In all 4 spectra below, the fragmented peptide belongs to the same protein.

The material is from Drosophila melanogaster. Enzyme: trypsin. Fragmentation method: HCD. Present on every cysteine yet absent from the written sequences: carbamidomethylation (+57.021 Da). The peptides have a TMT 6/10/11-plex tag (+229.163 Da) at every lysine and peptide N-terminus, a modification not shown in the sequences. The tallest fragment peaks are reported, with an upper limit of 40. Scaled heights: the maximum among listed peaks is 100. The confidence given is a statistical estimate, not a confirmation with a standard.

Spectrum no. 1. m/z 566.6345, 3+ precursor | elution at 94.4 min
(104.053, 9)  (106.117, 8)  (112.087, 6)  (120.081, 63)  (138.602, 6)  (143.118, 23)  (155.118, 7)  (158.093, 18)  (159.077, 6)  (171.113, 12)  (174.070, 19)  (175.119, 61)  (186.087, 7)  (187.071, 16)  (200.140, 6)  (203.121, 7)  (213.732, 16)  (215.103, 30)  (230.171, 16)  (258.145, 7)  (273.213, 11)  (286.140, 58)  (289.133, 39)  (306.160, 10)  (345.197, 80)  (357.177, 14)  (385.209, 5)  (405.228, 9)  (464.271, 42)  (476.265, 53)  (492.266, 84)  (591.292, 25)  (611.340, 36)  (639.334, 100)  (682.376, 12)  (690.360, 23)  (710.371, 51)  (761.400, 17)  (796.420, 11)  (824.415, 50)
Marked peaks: y1 +R at 175.12 | y2 +M at 306.16 | y3 +V at 405.23 | y4 +A at 476.27 | y5 +D at 591.29 | y6 +V at 690.36 | y7 +A at 761.40 | b1 +D at 345.20 | b2 +F at 492.27 | b3 +F at 639.33 | b4 +A at 710.37 | b5 +N at 824.42 | y1-NH3 at 158.09 | y2-NH3 at 289.13 | a2 at 464.27 | a3 at 611.34 | a4 at 682.38 | a5 at 796.42 | internal AV-CO at 143.12 | internal DA-CO at 159.08 | internal AV at 171.11 | internal AN at 186.09 | internal DA at 187.07 | internal VD at 215.10 | internal AVD at 286.14 | internal AVDA at 357.18 | internal VDAV at 385.21 | immonium M at 104.05 | immonium R-NH3 at 112.09 | immonium F at 120.08 | tag ion at 230.17
Proposed peptides:
- DFFANLAVDAVMR (prob. 99%)

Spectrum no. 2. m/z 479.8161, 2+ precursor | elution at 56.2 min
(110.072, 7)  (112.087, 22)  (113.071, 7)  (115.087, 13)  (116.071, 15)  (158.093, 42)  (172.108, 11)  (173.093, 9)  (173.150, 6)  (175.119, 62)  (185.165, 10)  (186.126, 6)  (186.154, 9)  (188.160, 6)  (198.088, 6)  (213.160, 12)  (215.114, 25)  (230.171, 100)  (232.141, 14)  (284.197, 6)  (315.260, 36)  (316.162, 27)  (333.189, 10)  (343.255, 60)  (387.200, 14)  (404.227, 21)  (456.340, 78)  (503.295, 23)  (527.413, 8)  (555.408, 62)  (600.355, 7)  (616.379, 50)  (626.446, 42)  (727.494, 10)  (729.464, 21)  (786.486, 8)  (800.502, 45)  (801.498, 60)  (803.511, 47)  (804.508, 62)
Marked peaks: y1 +R at 175.12 | y2 +G at 232.14 | y3 +T at 333.19 | y4 +A at 404.23 | y5 +V at 503.30 | y6 +L at 616.38 | b1 +I at 343.26 | b2 +L at 456.34 | b3 +V at 555.41 | b4 +A at 626.45 | b5 +T at 727.49 | y1-NH3 at 158.09 | y2-NH3 at 215.11 | y3-NH3 at 316.16 | y4-NH3 at 387.20 | a1 at 315.26 | a3 at 527.41 | internal AT at 173.09 | internal LV-CO at 185.17 | internal LV at 213.16 | internal LVA at 284.20 | immonium R-NH3 at 112.09 | tag ion at 230.17
Proposed peptides:
- ILVATGR (prob. 99%)

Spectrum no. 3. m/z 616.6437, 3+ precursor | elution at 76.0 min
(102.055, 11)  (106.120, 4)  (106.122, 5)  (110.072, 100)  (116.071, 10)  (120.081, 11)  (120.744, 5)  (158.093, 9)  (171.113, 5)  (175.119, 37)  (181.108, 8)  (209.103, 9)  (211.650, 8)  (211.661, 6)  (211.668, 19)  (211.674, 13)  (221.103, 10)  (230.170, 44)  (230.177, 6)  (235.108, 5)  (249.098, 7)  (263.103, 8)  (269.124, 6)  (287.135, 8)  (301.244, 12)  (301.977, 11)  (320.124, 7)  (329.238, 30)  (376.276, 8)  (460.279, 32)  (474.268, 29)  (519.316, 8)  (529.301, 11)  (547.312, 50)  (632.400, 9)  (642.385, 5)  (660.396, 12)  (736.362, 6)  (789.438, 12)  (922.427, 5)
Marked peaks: y1 +R at 175.12 | y4 +GIE at 474.27 | y6 +FD at 736.36 | y8 +AD at 922.43 | b1 +V at 329.24 | b2 +M at 460.28 | b3 +S at 547.31 | b4 +I at 660.40 | b5 +E at 789.44 | y1-NH3 at 158.09 | y2-NH3 at 287.14 | b3-H2O at 529.30 | b4-H2O at 642.39 | a1 at 301.24 | a3 at 519.32 | a4 at 632.40 | internal GI at 171.11 | internal HA-CO at 181.11 | internal HA at 209.10 | internal DF-CO at 235.11 | internal DF at 263.10 | internal FDG at 320.12 | immonium E at 102.06 | immonium H at 110.07 | immonium F at 120.08 | tag ion at 230.17
Proposed peptides:
- VMSIEHADFDGIER (prob. 99%)

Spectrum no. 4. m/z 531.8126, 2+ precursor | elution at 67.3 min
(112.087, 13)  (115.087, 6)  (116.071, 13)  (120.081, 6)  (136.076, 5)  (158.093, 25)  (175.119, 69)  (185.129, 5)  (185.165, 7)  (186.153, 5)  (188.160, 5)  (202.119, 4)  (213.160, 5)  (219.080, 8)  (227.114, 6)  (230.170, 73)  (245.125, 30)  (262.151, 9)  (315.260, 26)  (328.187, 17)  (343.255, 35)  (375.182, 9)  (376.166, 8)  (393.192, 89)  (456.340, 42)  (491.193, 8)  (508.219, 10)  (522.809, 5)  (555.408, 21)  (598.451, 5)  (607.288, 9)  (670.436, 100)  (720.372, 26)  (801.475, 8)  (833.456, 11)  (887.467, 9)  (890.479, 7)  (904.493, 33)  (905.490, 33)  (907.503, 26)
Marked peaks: y1 +R at 175.12 | y2 +S at 262.15 | y3 +M at 393.19 | y4 +D at 508.22 | y5 +V at 607.29 | y6 +L at 720.37 | b1 +I at 343.26 | b2 +L at 456.34 | b3 +V at 555.41 | b4 +D at 670.44 | b5 +M at 801.48 | y1-NH3 at 158.09 | y2-NH3 at 245.13 | y3-H2O at 375.18 | y3-NH3 at 376.17 | y4-NH3 at 491.19 | a1 at 315.26 | parent-H2O^2 at 522.81 | internal LV-CO at 185.17 | internal LV at 213.16 | internal MS at 219.08 | internal LVD at 328.19 | immonium R-NH3 at 112.09 | tag ion at 230.17
Proposed peptides:
- ILVDMSR (prob. 99%)

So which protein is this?
T-complex protein 1 subunit beta (CCT2, Q9W392).

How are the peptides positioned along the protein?
ILVATGR (50-56), ILVDMSR (83-89), DFFANLAVDAVMR (177-189), VMSIEHADFDGIER (309-322).

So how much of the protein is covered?
Covered residues: 41/535 (8%).